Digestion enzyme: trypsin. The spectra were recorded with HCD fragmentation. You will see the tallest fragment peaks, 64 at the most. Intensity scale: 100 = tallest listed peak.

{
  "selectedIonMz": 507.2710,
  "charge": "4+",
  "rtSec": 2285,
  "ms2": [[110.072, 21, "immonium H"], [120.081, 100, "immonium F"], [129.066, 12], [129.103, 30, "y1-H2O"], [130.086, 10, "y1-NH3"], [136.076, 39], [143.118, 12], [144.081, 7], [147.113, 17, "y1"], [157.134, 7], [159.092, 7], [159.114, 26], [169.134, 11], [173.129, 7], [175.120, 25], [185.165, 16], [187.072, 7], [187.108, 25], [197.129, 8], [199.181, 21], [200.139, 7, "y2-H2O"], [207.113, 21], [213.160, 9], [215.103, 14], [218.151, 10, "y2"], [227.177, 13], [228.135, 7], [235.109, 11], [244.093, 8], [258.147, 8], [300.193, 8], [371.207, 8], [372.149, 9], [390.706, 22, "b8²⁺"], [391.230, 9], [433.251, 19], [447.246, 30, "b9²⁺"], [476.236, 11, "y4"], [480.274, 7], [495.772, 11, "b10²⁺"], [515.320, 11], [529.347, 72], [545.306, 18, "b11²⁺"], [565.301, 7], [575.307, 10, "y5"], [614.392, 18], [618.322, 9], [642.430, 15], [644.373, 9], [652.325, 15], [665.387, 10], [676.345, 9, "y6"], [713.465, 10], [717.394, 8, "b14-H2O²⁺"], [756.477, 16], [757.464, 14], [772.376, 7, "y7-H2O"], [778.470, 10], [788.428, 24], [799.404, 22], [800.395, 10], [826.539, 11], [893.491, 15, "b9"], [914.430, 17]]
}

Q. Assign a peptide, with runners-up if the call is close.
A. KGGTEHLGLPVFNTVEEAK (confidence 99%)

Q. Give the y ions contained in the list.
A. y1, y2, y4, y5 and y6.

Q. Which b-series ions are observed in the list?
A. b8, b9, b10 and b11.

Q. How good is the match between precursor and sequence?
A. We calculate m/z 507.2706, so the error is +0.9 ppm.